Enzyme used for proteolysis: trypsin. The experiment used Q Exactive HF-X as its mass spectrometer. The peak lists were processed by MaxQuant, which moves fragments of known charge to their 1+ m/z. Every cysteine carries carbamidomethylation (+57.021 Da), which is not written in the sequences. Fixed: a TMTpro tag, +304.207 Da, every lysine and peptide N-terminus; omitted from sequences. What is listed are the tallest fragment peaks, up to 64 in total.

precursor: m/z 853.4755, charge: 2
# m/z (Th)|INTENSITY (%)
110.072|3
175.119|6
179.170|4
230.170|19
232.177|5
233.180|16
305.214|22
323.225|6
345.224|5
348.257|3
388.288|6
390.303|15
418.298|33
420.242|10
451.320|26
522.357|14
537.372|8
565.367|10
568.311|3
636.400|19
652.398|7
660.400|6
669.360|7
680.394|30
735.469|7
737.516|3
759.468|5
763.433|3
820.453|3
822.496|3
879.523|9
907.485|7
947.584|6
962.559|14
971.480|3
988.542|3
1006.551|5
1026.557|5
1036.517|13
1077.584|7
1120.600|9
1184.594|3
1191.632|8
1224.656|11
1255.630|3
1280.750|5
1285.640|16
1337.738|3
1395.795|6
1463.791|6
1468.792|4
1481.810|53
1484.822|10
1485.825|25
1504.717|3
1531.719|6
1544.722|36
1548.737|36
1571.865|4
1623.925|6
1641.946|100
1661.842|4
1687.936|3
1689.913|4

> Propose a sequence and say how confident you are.
LFDM[+15.9949]GSVNAK
How sure: near certain

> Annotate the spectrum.
451.320 y1, 522.357 y2, 636.400 y3, 735.469 y4, 822.496 y5, 879.523 y6, 1026.557 y7, 418.298 b1, 565.367 b2, 680.394 b3, 971.480 b6, 1184.594 b8, 1255.630 b9, 962.559 y7-CH4SO, 1077.584 y8-CH4SO, 1224.656 y9-CH4SO, 763.433 b4-CH4SO, 820.453 b5-CH4SO, 907.485 b6-CH4SO, 1006.551 b7-CH4SO, 1120.600 b8-CH4SO, 1191.632 b9-CH4SO, 390.303 a1, 537.372 a2, 652.398 a3, 305.214 intact tag